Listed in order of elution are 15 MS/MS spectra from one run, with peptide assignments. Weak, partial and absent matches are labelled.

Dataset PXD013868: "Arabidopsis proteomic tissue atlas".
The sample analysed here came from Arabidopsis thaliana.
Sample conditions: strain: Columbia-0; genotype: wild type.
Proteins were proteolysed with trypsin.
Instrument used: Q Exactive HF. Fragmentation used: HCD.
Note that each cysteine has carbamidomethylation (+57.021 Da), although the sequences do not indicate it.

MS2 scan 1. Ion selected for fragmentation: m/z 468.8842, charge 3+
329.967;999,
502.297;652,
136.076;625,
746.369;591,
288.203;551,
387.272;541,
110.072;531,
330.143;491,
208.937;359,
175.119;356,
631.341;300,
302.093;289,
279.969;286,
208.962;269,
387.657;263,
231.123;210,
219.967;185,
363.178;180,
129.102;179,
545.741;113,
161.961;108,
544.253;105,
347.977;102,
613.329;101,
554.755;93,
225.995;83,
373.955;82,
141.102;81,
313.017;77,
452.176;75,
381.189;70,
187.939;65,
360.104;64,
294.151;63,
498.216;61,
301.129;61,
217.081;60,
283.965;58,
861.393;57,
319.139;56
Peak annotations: 175.12 = y1 +R, 288.20 = y2 +I, 387.27 = y3 +V, 502.30 = y4 +D, 631.34 = y5 +E, 746.37 = y6 +D, 861.39 = y7 +N(deam), 381.19 = b3 +DKH, 544.25 = b4 +Y, 330.14 = b5 2+ +N(deam), 387.66 = b6 2+ +D, 452.18 = b7 2+ +E, 613.33 = y5-H2O, 363.18 = b3-H2O, 301.13 = int. HY, 360.10 = int. N(deam)DE, 110.07 = immonium H, 136.08 = immonium Y
First choice: DKHYN(deam)DEDVIR
ID confidence: 0.99
Bond coverage: 8 of 10 | Neutral mass: 1403.631 Da | Residues whose order the peaks leave open: D1-H3

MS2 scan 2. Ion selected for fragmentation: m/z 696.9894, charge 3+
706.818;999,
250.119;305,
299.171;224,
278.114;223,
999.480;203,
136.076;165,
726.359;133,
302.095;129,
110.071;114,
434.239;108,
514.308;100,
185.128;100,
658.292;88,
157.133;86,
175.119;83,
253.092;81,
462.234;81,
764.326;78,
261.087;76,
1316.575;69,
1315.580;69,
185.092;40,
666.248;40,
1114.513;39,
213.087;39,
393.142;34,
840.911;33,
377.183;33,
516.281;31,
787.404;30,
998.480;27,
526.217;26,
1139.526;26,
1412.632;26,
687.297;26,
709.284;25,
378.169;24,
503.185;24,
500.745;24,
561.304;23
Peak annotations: 175.12 = y1 +R, 514.31 = y5, 1315.58 = y12, 658.29 = y12 2+, 1412.63 = y13 +P, 706.82 = y13 2+, 764.33 = y14 2+ +D, 185.13 = b2 +LA, 299.17 = b3 +N, 462.23 = b4 +Y, 561.30 = b5 +V, 157.13 = a2, 434.24 = a4, 185.09 = int. DP-CO, 213.09 = int. DP, 250.12 = int. NY-CO, 278.11 = int. NY, 377.18 = int. NYV, 526.22 = int. PPTDD, 136.08 = immonium Y, 1316.58 = y12 M+1
First choice: LANYVDPPTDDEEDGGPKR with an M+1 precursor
ID confidence: 0.90
Bond coverage: 8 of 18 | Neutral mass: 2087.946 Da (M+1 peak) | Residues whose order the peaks leave open: L1-A2, P8-D14, G15-K18

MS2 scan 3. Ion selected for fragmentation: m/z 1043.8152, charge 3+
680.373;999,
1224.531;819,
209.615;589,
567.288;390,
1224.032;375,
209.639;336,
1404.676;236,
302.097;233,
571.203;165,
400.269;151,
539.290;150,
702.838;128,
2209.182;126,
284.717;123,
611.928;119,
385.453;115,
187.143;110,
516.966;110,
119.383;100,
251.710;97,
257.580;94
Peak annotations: 400.27 = y3 +RPK, 1404.68 = y12, 702.84 = y12 2+, 1224.03 = y22 2+, 567.29 = b5, 680.37 = b6 +I, 1224.53 = b23-NH3 2+, 187.14 = a2, 539.29 = a5, 302.10 = int. DDA, 571.20 = int. PGDDAD
First choice: TLQSHIPGDDADTEQNPEESVSNFDRPK with an M+3 precursor
ID confidence: 0.55
Not ruled out: none of these 0.45
Neutral mass: 3128.424 Da (M+3 peak)

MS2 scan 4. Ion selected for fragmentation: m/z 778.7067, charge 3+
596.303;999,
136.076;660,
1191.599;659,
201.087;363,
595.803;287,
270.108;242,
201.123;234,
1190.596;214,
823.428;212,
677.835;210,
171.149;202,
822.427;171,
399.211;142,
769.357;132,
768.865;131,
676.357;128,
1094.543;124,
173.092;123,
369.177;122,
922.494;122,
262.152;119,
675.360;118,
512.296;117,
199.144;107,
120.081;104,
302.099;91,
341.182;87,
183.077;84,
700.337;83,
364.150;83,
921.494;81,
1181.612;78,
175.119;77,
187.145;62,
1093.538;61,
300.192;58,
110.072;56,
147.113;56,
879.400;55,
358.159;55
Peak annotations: 175.12 = y1 +R, 879.40 = y7, 358.16 = b3 +EVE, 1093.54 = y18-H2O 2+, 201.12 = a2, 110.07 = immonium H, 120.08 = immonium F
First choice: EVELIDHQLTEFNM(ox)EEGKR with an M+1 precursor
ID confidence: 0.35
Not ruled out: none of these 0.65
Neutral mass: 2333.098 Da (M+1 peak)

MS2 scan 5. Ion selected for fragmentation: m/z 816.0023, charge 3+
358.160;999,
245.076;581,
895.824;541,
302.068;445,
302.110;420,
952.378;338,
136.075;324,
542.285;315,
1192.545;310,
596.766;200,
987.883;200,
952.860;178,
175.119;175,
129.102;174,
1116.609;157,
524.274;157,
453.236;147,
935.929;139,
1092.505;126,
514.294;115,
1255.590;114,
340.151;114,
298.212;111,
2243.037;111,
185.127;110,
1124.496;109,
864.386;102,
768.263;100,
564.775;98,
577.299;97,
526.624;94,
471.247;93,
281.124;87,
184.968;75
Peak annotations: 175.12 = y1 +R, 895.82 = y15 2+, 952.38 = y16 2+ +I, 987.88 = y17 2+ +A, 245.08 = b2 +ED, 358.16 = b3 +L, 471.25 = b4 +L, 542.29 = b5 +A, 340.15 = b3-H2O, 453.24 = b4-H2O, 524.27 = b5-H2O, 185.13 = int. LA, 298.21 = int. LLA, 136.08 = immonium Y
First choice: EDLLAICSGCSDGAEHTYCMR with an M+1 precursor
ID confidence: 0.90
Bond coverage: 6 of 20 | Neutral mass: 2444.985 Da (M+1 peak) | Residues whose order the peaks leave open: E1-D2, C7-M20

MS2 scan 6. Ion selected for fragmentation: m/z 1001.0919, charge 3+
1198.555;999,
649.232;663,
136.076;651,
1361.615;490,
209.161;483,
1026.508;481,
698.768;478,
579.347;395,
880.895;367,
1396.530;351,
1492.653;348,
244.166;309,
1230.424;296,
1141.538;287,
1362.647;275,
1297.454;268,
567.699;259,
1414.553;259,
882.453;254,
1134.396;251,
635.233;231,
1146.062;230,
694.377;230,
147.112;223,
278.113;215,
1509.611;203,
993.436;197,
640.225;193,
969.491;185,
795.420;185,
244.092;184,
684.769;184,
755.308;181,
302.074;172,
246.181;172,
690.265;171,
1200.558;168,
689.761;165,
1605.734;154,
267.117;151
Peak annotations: 147.11 = y1 +K, 246.18 = y2 +V, 579.35 = y5 +GYL, 694.38 = y6 +N(deam), 795.42 = y7 +T, 882.45 = y8 +S, 969.49 = y9 +S, 1026.51 = y10 +G, 1141.54 = y11 +D, 1198.56 = y12 +G, 1361.62 = y13 +Y, 1492.65 = y14 +M, 1605.73 = y15 +I, 1134.40 = b10, 567.70 = b10 2+, 1297.45 = b11 +Y, 649.23 = b11 2+, 1396.53 = b12 +V, 698.77 = b12 2+, 1509.61 = b13 +I, 755.31 = b13 2+, 689.76 = b12-H2O 2+, 136.08 = immonium Y, 690.27 = b12-H2O 2+ M+1
First choice: SECHSGSTCQYVIMYGDGSSTN(deam)GYLVK
ID confidence: 0.99
Bond coverage: 15 of 26 | Neutral mass: 3000.254 Da | Residues whose order the peaks leave open: S1-Q10, G23-L25

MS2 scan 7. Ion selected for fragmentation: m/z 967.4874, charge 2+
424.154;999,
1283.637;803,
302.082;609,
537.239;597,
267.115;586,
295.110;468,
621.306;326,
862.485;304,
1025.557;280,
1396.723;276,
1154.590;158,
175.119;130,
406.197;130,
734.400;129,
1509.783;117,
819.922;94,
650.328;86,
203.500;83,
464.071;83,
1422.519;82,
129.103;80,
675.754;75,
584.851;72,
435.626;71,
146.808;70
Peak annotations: 175.12 = y1 +R, 621.31 = y5, 734.40 = y6 +L, 862.49 = y7 +K, 1025.56 = y8 +Y, 1154.59 = y9 +E, 1283.64 = y10 +E, 1396.72 = y11 +I, 1509.78 = y12 +L, 819.92 = y13 2+ +E, 295.11 = b2 +MY, 424.15 = b3 +E, 537.24 = b4 +L, 650.33 = b5 +I, 267.12 = a2, 406.20 = int. YEL
First choice: MYELIEEYKLNGQFR with an M+1 precursor
ID confidence: 0.99
Bond coverage: 10 of 14 | Neutral mass: 1932.960 Da (M+1 peak) | Residues whose order the peaks leave open: M1-Y2, N11-F14

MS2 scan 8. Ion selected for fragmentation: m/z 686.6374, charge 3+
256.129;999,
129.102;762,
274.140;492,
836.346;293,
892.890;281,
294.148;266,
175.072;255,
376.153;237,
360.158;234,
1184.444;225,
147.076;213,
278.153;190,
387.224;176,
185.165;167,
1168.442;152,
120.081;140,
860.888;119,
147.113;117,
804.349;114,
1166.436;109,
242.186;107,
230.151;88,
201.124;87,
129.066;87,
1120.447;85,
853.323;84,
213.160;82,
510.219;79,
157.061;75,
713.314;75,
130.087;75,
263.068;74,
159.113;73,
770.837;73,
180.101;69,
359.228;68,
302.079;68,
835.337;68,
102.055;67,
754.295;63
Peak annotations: 147.11 = y1 +K, 294.15 = y2 +M(ox), 510.22 = y4 +TD, 754.30 = y6 +DE, 1184.44 = y9 +PW(diox)D, 713.31 = y11 2+ +IK, 770.84 = y12 2+ +D, 836.35 = y13 2+ +M, 892.89 = y14 2+ +L, 175.07 = b2 +SS, 274.14 = b3 +V, 387.22 = b4 +L, 129.10 = y1-H2O, 130.09 = y1-NH3, 230.15 = y2-CH4SO, 1120.45 = y9-CH4SO, 1166.44 = y9-H2O, 804.35 = y13-CH4SO 2+, 860.89 = y14-CH4SO 2+, 157.06 = b2-H2O, 256.13 = b3-H2O, 147.08 = a2, 359.23 = a4, 185.17 = int. VL-CO, 213.16 = int. VL, 242.19 = int. IK, 263.07 = int. DM(ox), 360.16 = int. LMD, 102.06 = immonium E
First choice: SSVLMDIKPW(diox)DDETDM(ox)K
ID confidence: 0.85
Not ruled out: none of these 0.15
Bond coverage: 10 of 16 | Neutral mass: 2056.890 Da | Residues whose order the peaks leave open: I7-K8, P9-D11, D12-E13, T14-D15

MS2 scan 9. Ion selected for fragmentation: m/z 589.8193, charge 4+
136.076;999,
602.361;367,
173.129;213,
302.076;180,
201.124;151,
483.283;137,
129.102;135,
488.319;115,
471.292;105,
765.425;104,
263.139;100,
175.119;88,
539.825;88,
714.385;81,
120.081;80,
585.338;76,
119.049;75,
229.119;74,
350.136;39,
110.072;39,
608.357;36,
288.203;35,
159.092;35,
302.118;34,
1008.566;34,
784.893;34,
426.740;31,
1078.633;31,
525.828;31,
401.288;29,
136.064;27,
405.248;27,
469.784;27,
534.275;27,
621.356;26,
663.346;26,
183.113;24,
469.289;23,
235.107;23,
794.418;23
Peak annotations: 175.12 = y1 +R, 288.20 = y2 +L, 401.29 = y3 +L, 488.32 = y4 +S, 602.36 = y5 +N, 765.43 = y6 +Y, 405.25 = b3 +KLY, 426.74 = b7 2+, 483.28 = b8 2+ +I, 1078.63 = b9 +I, 539.83 = b9 2+, 621.36 = b10 2+ +Y, 714.39 = b12 2+ +AD, 471.29 = y4-NH3, 585.34 = y5-NH3, 173.13 = int. SL-CO, 183.11 = int. SL-H2O, 201.12 = int. SL, 235.11 = int. YA, 350.14 = int. YAD, 110.07 = immonium H, 136.08 = immonium Y
First choice: KLYPHVNIIYADYYNSLLR with an M+1 precursor
ID confidence: 0.99
Bond coverage: 12 of 18 | Neutral mass: 2355.248 Da (M+1 peak) | Residues whose order the peaks leave open: K1-Y3, P4-N7, A11-D12

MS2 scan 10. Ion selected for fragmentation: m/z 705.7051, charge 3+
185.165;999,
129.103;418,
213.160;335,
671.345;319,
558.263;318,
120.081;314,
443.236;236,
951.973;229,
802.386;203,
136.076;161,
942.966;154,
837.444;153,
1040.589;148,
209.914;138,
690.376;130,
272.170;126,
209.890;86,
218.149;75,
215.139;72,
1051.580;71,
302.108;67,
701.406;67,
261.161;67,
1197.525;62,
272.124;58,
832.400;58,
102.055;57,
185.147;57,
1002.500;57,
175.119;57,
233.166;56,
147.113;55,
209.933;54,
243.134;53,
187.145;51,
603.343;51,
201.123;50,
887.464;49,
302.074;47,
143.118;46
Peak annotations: 147.11 = y1 +K, 218.15 = y2 +A, 603.34 = y6, 690.38 = y7 +S, 837.44 = y8 +F, 1051.58 = y10 +TL, 951.97 = y17 2+, 213.16 = b2 +VI, 129.10 = y1-H2O, 201.12 = y2-NH3, 942.97 = y17-H2O 2+, 185.17 = a2, 187.15 = int. LT-CO, 215.14 = int. LT, 233.17 = int. LF-CO, 243.13 = int. IE, 261.16 = int. LF, 102.06 = immonium E, 120.08 = immonium F
First choice: VIEEN(deam)DHLLTLFSSNAIAK
ID confidence: 0.90
Bond coverage: 7 of 18 | Neutral mass: 2114.093 Da | Residues whose order the peaks leave open: V1-I2, E3-L9, T10-L11, S14-I17

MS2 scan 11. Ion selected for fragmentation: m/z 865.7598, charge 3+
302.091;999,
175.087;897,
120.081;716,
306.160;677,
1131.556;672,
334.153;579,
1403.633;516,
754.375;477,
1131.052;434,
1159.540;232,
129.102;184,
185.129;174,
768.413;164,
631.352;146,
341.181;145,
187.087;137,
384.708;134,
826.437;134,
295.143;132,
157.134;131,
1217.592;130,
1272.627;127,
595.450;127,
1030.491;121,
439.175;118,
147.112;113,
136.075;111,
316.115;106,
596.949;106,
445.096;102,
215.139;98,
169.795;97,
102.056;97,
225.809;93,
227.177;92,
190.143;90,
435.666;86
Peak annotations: 631.35 = y6, 768.41 = y7 +H, 384.71 = y7 2+, 1030.49 = y9 +FD, 1159.54 = y10 +E, 1272.63 = y11 +I, 1131.05 = y20 2+, 754.38 = y20 3+, 334.15 = b2 +FW, 306.16 = a2, 341.18 = int. PDK, 120.08 = immonium F, 1131.56 = y20 2+ M+1
First choice: FWPDKEVFTTAIEFDHNTIAGR with an M+1 precursor
ID confidence: 0.90
Bond coverage: 6 of 21 | Neutral mass: 2594.258 Da (M+1 peak) | Residues whose order the peaks leave open: F1-W2, P3-A11, F14-D15, N17-R22

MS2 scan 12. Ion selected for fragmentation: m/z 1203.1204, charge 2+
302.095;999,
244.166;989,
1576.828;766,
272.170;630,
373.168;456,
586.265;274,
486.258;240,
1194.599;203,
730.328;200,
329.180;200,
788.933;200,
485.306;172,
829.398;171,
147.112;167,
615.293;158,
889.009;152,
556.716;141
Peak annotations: 147.11 = y1 +K, 244.17 = y2 +P, 485.31 = y5 +GLA, 1576.83 = y15, 788.93 = y15 2+, 373.17 = b3 +(carb)-TLD, 486.26 = b4 +L, 615.29 = b5 +E, 730.33 = b6 +D, 829.40 = b7 +V, 1194.60 = precursor-NH3 2+
First choice: (carb)-TLDLEDVPQLHDTDSVVGLAPK
ID confidence: 0.40
Not ruled out: none of these 0.60
Neutral mass: 2404.226 Da

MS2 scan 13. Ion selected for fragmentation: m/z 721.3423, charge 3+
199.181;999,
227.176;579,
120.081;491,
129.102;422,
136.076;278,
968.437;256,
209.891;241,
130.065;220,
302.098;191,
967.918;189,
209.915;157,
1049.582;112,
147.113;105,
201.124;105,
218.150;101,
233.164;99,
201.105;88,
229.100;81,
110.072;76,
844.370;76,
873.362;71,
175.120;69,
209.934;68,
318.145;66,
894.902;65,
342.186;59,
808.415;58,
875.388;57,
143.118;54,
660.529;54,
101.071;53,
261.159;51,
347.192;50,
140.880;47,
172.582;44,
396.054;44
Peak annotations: 147.11 = y1 +K, 218.15 = y2 +A, 347.19 = y3 +E, 875.39 = y6 +YFW(diox), 844.37 = y13 2+, 894.90 = y14 2+ +T, 968.44 = y15 2+ +F, 227.18 = b2 +IL, 129.10 = y1-H2O, 201.12 = y2-NH3, 199.18 = a2, 233.16 = int. LF-CO, 261.16 = int. LF, 110.07 = immonium H, 120.08 = immonium F, 136.08 = immonium Y
First choice: ILFTSLCHTDVYFW(diox)EAK
ID confidence: 0.40
Not ruled out: none of these 0.60
Neutral mass: 2161.005 Da

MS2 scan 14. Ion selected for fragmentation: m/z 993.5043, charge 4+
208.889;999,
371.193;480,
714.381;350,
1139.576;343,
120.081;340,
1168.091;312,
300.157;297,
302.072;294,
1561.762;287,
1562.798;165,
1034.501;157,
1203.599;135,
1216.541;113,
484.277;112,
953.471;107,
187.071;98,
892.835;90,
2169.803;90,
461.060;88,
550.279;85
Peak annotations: 714.38 = y6, 1034.50 = y18 2+, 1139.58 = y20 2+ +PL, 1168.09 = y21 2+ +G, 1203.60 = y22 2+ +A, 187.07 = b2 +GE, 300.16 = b3 +I, 371.19 = b4 +A, 484.28 = b5 +I, 120.08 = immonium F
First choice: GEIAIETSTLSAGSFVAGPLYDDIPYATEASKPGYHIK with an M+2 precursor
ID confidence: 0.60
Not ruled out: none of these 0.40
Neutral mass: 3969.988 Da (M+2 peak)

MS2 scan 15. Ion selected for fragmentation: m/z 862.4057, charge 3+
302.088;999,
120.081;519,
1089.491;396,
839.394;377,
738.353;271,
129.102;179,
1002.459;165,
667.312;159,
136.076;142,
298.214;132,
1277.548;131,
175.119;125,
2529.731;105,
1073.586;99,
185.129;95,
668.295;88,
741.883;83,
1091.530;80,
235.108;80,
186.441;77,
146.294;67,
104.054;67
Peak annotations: 175.12 = y1 +R, 667.31 = y5, 738.35 = y6 +A, 839.39 = y7 +T, 1002.46 = y8 +Y, 1089.49 = y9 +S, 1277.55 = y11 +GM, 1073.59 = b10, 235.11 = int. FS, 104.05 = immonium M, 120.08 = immonium F, 136.08 = immonium Y
First choice: KIGAFDNLVDFSGMSYTASEFER with an M+1 precursor
ID confidence: 0.90
Bond coverage: 8 of 22 | Neutral mass: 2584.195 Da (M+1 peak) | Residues whose order the peaks leave open: K1-D10, F11-S12, G13-M14, S19-E22